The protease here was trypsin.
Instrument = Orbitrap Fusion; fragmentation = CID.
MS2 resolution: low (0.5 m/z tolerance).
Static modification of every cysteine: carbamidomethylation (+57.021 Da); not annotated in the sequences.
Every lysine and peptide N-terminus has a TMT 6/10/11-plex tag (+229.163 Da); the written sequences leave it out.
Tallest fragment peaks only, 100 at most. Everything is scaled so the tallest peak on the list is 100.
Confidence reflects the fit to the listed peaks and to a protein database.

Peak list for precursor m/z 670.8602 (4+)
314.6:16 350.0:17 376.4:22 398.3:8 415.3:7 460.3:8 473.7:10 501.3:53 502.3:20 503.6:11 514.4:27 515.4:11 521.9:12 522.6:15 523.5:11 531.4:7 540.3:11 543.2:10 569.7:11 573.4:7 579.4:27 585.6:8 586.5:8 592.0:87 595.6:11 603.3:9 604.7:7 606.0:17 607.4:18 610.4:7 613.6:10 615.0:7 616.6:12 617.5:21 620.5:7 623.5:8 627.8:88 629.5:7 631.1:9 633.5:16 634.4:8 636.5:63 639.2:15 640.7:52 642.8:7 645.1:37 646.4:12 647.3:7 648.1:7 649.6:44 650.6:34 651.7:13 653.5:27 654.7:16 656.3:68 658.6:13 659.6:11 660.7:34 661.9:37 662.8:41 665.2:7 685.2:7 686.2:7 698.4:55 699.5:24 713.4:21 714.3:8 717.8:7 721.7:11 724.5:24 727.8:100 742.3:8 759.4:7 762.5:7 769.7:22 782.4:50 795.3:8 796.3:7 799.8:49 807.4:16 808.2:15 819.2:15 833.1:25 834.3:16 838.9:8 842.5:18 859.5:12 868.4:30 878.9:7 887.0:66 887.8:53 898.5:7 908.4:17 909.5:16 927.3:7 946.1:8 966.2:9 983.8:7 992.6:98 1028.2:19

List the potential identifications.
GQVLAPLPLHGVADHLGCDPQTR
Reliability: 99%

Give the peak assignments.
501.3 y4
713.4 y13++
887.0 y16++ +PLH
592.0 y16+++
661.9 y18+++ +PL
415.3 b2 +GQ
514.4 b3 +V
698.4 b5 +LA
799.8 b14++
868.4 b15++ +H
610.4 b4-NH3
502.3 y4 isotope
515.4 b3 isotope
699.5 b5 isotope

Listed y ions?
y4, y13, y16 and y18.

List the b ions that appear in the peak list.
b2, b3, b5, b14 and b15.